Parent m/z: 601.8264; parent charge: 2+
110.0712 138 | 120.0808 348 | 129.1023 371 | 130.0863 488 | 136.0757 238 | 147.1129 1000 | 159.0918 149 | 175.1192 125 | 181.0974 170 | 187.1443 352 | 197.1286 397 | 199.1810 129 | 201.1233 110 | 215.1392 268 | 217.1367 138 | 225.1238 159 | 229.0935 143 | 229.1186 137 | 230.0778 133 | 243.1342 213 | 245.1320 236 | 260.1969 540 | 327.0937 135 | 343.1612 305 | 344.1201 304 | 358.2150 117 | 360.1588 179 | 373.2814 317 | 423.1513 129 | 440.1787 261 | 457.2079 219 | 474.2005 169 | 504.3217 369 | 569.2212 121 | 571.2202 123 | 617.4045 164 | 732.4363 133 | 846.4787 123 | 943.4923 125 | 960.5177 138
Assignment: [+27.9949]-TLNNDIMLIK
P(correct): 75%
Also possible: T[+27.9949]LNNDIMLIK 15%
Labelled peaks under the best match:
- 129.1023: y(1)-H2O
- 130.0863: y(1)-NH3
- 147.1129: y(1)
- 201.1233: int. DI-CO
- 215.1392: a(2)
- 217.1367: int. IM-CO
- 225.1238: b(2)-H2O
- 229.0935: int. NN
- 229.1186: int. DI
- 230.0778: int. ND
- 243.1342: b(2)
- 245.1320: int. IM
- 260.1969: y(2)
- 343.1612: int. NDI
- 344.1201: int. NND
- 358.2150: int. IML
- 360.1588: int. DIM
- 373.2814: y(3)
- 457.2079: int. LNND
- 474.2005: int. NDIM
- 504.3217: y(4)
- 569.2212: b(5)-NH3
- 617.4045: y(5)
- 732.4363: y(6)
- 846.4787: y(7)
- 943.4923: y(8)-NH3
- 960.5177: y(8)

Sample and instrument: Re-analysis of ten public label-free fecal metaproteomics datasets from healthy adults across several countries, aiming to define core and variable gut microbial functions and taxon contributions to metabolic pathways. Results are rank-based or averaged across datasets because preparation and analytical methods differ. Experimental condition: organism: human gut metagenome; material: feces; clinical group: healthy. The enzyme used for digestion was trypsin. The instrument in this experiment was orbitrap; ions were fragmented by HCD.